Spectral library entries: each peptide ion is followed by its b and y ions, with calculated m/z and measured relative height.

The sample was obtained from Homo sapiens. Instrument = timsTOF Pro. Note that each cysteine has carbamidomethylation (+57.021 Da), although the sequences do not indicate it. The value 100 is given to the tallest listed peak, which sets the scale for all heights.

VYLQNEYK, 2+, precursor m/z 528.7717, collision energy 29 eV
```text
m/z 263.139 intensiteit 32 <b2>
m/z 310.176 intensiteit 12 <y2>
m/z 376.223 intensiteit 26 <b3>
m/z 439.219 intensiteit 16 <y3>
m/z 553.262 intensiteit 17 <y4>
m/z 618.325 intensiteit 13 <b5>
m/z 681.320 intensiteit 91 <y5>
m/z 794.404 intensiteit 100 <y6>
m/z 957.468 intensiteit 31 <y7>
```

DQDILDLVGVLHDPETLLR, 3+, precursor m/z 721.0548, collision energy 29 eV
```text
m/z 244.093 intensiteit 41 <b2>
m/z 359.120 intensiteit 67 <b3>
m/z 472.204 intensiteit 46 <b4>
m/z 547.304 intensiteit 49 <y9^2>
m/z 585.288 intensiteit 29 <b5>
m/z 625.349 intensiteit 67 <y11^2>
m/z 631.377 intensiteit 37 <y5>
m/z 674.883 intensiteit 100 <y12^2>
m/z 700.315 intensiteit 41 <b6>
m/z 728.430 intensiteit 19 <y6>
m/z 731.425 intensiteit 68 <y13^2>
m/z 788.938 intensiteit 41 <y14^2>
m/z 813.399 intensiteit 24 <b7>
m/z 843.457 intensiteit 17 <y7>
m/z 845.480 intensiteit 100 <y15^2>
m/z 902.022 intensiteit 43 <y16^2>
m/z 959.536 intensiteit 41 <y17^2>
m/z 969.489 intensiteit 44 <b9>
m/z 980.516 intensiteit 29 <y8>
m/z 1093.600 intensiteit 12 <y9>
m/z 1249.690 intensiteit 11 <y11>
```

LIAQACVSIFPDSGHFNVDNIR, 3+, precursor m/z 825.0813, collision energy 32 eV
```text
m/z 227.175 intensiteit 35 <b2>
m/z 298.213 intensiteit 35 <b3>
m/z 402.246 intensiteit 24 <y3>
m/z 426.271 intensiteit 57 <b4>
m/z 439.230 intensiteit 9 <y7^2>
m/z 497.308 intensiteit 73 <b5>
m/z 507.759 intensiteit 65 <y8^2>
m/z 517.273 intensiteit 19 <y4>
m/z 536.270 intensiteit 22 <y9^2>
m/z 579.786 intensiteit 25 <y10^2>
m/z 616.341 intensiteit 15 <y5>
m/z 637.300 intensiteit 34 <y11^2>
m/z 657.339 intensiteit 19 <b6>
m/z 685.826 intensiteit 100 <y12^2>
m/z 730.384 intensiteit 11 <y6>
m/z 756.407 intensiteit 24 <b7>
m/z 759.360 intensiteit 75 <y13^2>
m/z 798.896 intensiteit 21 <b15^2>
m/z 815.902 intensiteit 38 <y14^2>
m/z 843.439 intensiteit 18 <b8>
m/z 859.418 intensiteit 48 <y15^2>
m/z 872.430 intensiteit 32 <b16^2>
m/z 877.453 intensiteit 31 <y7>
m/z 908.952 intensiteit 25 <y16^2>
m/z 956.523 intensiteit 14 <b9>
m/z 988.968 intensiteit 34 <y17^2>
m/z 1014.512 intensiteit 10 <y8>
m/z 1024.486 intensiteit 76 <y18^2>
m/z 1036.499 intensiteit 24 <b19^2>
m/z 1071.533 intensiteit 13 <y9>
m/z 1088.516 intensiteit 46 <y19^2>
m/z 1103.592 intensiteit 7 <b10>
m/z 1124.034 intensiteit 31 <y20^2>
m/z 1158.565 intensiteit 15 <y10>
m/z 1180.576 intensiteit 7 <y21^2>
m/z 1273.592 intensiteit 9 <y11>
m/z 1370.645 intensiteit 3 <y12>
m/z 1459.725 intensiteit 9 <b14>
m/z 1517.713 intensiteit 5 <y13>
```

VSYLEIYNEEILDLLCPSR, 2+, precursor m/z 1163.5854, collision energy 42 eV
```text
m/z 359.204 intensiteit 54 <y3>
m/z 519.234 intensiteit 66 <y4>
m/z 592.298 intensiteit 69 <b5>
m/z 705.382 intensiteit 100 <b6>
m/z 745.403 intensiteit 31 <y6>
m/z 860.429 intensiteit 50 <y7>
m/z 973.514 intensiteit 50 <y8>
```

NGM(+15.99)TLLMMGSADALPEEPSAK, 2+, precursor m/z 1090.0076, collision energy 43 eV
```text
m/z 402.235 intensiteit 90 <y4>
m/z 420.155 intensiteit 100 <b4>
m/z 531.277 intensiteit 48 <y5>
m/z 533.239 intensiteit 73 <b5>
m/z 646.323 intensiteit 53 <b6>
m/z 757.373 intensiteit 62 <y7>
m/z 777.363 intensiteit 58 <b7>
m/z 908.404 intensiteit 40 <b8>
m/z 941.494 intensiteit 53 <y9>
m/z 1056.521 intensiteit 28 <y10>
m/z 1271.611 intensiteit 59 <y13>
```

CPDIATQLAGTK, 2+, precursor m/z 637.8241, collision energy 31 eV
```text
m/z 258.091 intensiteit 38 <b2>
m/z 305.182 intensiteit 87 <y3>
m/z 373.118 intensiteit 52 <b3>
m/z 376.219 intensiteit 85 <y4>
m/z 486.202 intensiteit 69 <b4>
m/z 489.303 intensiteit 43 <y5>
m/z 557.239 intensiteit 46 <b5>
m/z 617.362 intensiteit 38 <y6>
m/z 718.409 intensiteit 92 <y7>
m/z 786.345 intensiteit 61 <b7>
m/z 789.446 intensiteit 100 <y8>
m/z 899.429 intensiteit 45 <b8>
m/z 902.531 intensiteit 47 <y9>
m/z 1017.557 intensiteit 29 <y10>
```

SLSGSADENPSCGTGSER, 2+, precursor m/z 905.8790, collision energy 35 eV
```text
m/z 448.215 intensiteit 94 <y4>
m/z 549.263 intensiteit 81 <y5>
m/z 606.284 intensiteit 89 <y6>
m/z 618.273 intensiteit 98 <b7>
m/z 747.316 intensiteit 56 <b8>
m/z 766.315 intensiteit 96 <y7>
m/z 853.347 intensiteit 40 <y8>
m/z 861.358 intensiteit 55 <b9>
m/z 950.400 intensiteit 50 <y9>
m/z 1045.443 intensiteit 58 <b11>
m/z 1308.512 intensiteit 75 <y12>
m/z 1466.581 intensiteit 100 <y14>
m/z 1523.603 intensiteit 65 <y15>
```

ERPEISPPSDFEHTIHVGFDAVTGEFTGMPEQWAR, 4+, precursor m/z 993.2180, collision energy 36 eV
```text
m/z 393.698 intensiteit 100 <y6^2>
m/z 432.235 intensiteit 38 <y3>
m/z 538.253 intensiteit 79 <y9^2>
m/z 611.787 intensiteit 70 <y10^2>
m/z 786.389 intensiteit 37 <y6>
m/z 917.430 intensiteit 49 <y7>
m/z 974.451 intensiteit 65 <y8>
m/z 986.482 intensiteit 65 <b17^2>
m/z 993.500 intensiteit 39 <b9>
m/z 1075.499 intensiteit 54 <y9>
m/z 1351.610 intensiteit 46 <y11>
```

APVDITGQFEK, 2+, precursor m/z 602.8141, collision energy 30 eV
```text
m/z 268.166 intensiteit 13 <b3>
m/z 383.193 intensiteit 26 <b4>
m/z 423.224 intensiteit 30 <y3>
m/z 496.277 intensiteit 25 <b5>
m/z 551.282 intensiteit 25 <y4>
m/z 597.324 intensiteit 46 <b6>
m/z 608.304 intensiteit 86 <y5>
m/z 709.352 intensiteit 100 <y6>
m/z 782.404 intensiteit 17 <b8>
m/z 822.436 intensiteit 29 <y7>
m/z 937.463 intensiteit 49 <y8>
m/z 1036.531 intensiteit 13 <y9>
m/z 1058.515 intensiteit 24 <b10>
m/z 1133.584 intensiteit 8 <y10>
```

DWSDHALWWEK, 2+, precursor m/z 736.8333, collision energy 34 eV
```text
m/z 276.155 intensiteit 100 <y2>
m/z 302.114 intensiteit 48 <b2>
m/z 462.235 intensiteit 43 <y3>
m/z 504.173 intensiteit 33 <b4>
m/z 641.231 intensiteit 39 <b5>
m/z 648.314 intensiteit 34 <y4>
m/z 712.269 intensiteit 40 <b6>
m/z 761.398 intensiteit 22 <y5>
m/z 825.353 intensiteit 28 <b7>
m/z 832.435 intensiteit 46 <y6>
m/z 969.494 intensiteit 11 <y7>
m/z 1011.432 intensiteit 45 <b8>
m/z 1084.521 intensiteit 41 <y8>
m/z 1171.553 intensiteit 41 <y9>
m/z 1197.511 intensiteit 11 <b9>
m/z 1326.554 intensiteit 35 <b10>
```

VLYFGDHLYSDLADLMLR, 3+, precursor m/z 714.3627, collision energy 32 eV
```text
m/z 376.223 intensiteit 43 <b3>
m/z 416.241 intensiteit 52 <y7^2>
m/z 419.243 intensiteit 34 <y3>
m/z 532.328 intensiteit 40 <y4>
m/z 554.777 intensiteit 68 <b9^2>
m/z 647.354 intensiteit 39 <y5>
m/z 655.806 intensiteit 46 <b11^2>
m/z 718.392 intensiteit 74 <y6>
m/z 723.874 intensiteit 32 <y12^2>
m/z 747.867 intensiteit 30 <b13^2>
m/z 809.898 intensiteit 40 <y14^2>
m/z 831.476 intensiteit 8 <y7>
m/z 832.399 intensiteit 27 <b7>
m/z 883.433 intensiteit 20 <y15^2>
m/z 946.503 intensiteit 25 <y8>
m/z 964.964 intensiteit 100 <y16^2>
m/z 1021.506 intensiteit 45 <y17^2>
m/z 1033.535 intensiteit 33 <y9>
m/z 1196.598 intensiteit 58 <y10>
```

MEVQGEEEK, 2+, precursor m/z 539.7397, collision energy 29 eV
```text
m/z 261.090 intensiteit 40 <b2>
m/z 276.155 intensiteit 47 <y2>
m/z 360.159 intensiteit 25 <b3>
m/z 405.198 intensiteit 10 <y3>
m/z 534.241 intensiteit 38 <y4>
m/z 591.262 intensiteit 100 <y5>
m/z 719.321 intensiteit 26 <y6>
m/z 803.324 intensiteit 19 <b7>
m/z 818.389 intensiteit 19 <y7>
m/z 947.432 intensiteit 32 <y8>
```